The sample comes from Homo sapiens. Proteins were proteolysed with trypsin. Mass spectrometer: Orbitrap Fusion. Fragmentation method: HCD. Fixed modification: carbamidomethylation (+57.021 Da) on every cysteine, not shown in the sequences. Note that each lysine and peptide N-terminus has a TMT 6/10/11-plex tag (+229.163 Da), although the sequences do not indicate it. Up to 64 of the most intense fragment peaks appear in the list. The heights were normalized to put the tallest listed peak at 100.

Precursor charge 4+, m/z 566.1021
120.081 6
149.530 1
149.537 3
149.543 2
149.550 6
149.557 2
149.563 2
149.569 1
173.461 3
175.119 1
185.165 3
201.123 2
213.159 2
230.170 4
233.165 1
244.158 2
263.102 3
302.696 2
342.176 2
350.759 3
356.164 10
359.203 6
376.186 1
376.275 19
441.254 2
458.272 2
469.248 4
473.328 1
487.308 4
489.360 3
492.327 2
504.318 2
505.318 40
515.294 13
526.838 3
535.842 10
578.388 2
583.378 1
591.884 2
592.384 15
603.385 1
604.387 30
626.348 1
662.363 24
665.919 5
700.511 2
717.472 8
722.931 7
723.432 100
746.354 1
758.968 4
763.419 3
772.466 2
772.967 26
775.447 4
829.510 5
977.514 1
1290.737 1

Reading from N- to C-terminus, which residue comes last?
Lysine (K).

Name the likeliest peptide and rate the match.
LKPWSLFDVLVEK (0.99)

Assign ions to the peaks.
m/z 120.081: immonium F
m/z 185.165: int VL-CO
m/z 201.123: int SL
m/z 213.159: int VL
m/z 230.170: cleaved tag
m/z 244.158: y2-H2O 2+
m/z 263.102: int FD
m/z 302.696: y3 2+
m/z 350.759: b2 2+
m/z 376.186: int LFD
m/z 376.275: y1
m/z 487.308: y2-H2O
m/z 492.327: b4 2+
m/z 505.318: y2
m/z 526.838: b5-H2O 2+
m/z 535.842: b5 2+
m/z 583.378: b6-H2O 2+
m/z 592.384: b6 2+
m/z 604.387: y3
m/z 665.919: b7 2+
m/z 700.511: b2
m/z 717.472: y4
m/z 723.432: b8 2+
m/z 746.354: int PWSLFD
m/z 772.967: b9 2+
m/z 829.510: b10 2+

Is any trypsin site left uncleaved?
No site was missed.